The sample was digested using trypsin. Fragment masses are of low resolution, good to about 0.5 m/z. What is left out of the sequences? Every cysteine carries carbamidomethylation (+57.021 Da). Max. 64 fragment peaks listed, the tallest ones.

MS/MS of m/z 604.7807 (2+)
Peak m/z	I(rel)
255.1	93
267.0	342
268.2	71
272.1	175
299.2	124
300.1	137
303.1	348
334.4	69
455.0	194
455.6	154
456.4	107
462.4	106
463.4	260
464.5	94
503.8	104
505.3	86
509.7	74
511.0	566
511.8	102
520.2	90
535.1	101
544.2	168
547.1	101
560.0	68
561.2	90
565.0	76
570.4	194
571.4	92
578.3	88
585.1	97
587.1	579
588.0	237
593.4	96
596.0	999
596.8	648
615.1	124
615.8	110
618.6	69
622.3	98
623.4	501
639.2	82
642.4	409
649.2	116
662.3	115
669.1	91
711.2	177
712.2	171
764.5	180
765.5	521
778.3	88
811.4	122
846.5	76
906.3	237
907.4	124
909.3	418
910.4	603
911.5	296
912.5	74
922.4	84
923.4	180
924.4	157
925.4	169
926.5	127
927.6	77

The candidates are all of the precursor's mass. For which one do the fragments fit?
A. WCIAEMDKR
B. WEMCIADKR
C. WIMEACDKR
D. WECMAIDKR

Candidate C, WIMEACDKR. Ion types: b and y; matched: 3 for A, 3 for B, 10 for C and 3 for D.

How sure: 0.99
Peak assignments: 596.0 -> precursor-H2O²⁺, 909.3 -> y7, 303.1 -> y2, 906.3 -> b7, 272.1 -> a2, 300.1 -> b2, 907.4 -> b7 13C, 649.2 -> y5, 561.2 -> y4-NH3, 578.3 -> y4, 778.3 -> y6